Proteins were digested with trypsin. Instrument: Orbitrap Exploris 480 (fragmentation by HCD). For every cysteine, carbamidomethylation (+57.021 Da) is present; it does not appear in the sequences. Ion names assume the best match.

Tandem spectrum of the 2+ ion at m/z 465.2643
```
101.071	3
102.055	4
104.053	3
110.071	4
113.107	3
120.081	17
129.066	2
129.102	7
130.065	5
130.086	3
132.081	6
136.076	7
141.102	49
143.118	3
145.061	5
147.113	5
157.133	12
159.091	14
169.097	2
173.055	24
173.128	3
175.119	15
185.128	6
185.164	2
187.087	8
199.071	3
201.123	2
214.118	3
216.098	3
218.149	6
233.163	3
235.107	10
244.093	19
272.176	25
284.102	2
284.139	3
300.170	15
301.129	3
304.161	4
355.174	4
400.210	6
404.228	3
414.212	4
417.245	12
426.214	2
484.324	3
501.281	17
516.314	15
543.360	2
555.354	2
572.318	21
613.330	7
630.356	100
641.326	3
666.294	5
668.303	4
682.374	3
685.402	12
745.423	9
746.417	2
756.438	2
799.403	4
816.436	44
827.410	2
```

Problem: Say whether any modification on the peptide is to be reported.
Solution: No, none.

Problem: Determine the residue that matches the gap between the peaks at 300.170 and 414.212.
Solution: With a residue mass of 114.043, asparagine (N) matches the gap of 114.042.

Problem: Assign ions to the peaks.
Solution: 175.119 -> y1, 304.161 -> y2, 417.245 -> y3, 516.314 -> y4, 630.356 -> y5, 816.436 -> y6, 300.170 -> b2, 414.212 -> b3, 613.330 -> y5-NH3, 799.403 -> y6-NH3, 400.210 -> y6-NH3++, 272.176 -> a2, 214.118 -> int NV, 301.129 -> int WN, 102.055 -> imm E, 159.091 -> imm W

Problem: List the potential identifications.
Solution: IWNVIER, 99%

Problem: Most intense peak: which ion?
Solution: It is y5 at m/z 630.356: the last 5 residues (NVIER), charge 1+.

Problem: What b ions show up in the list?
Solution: b2 and b3.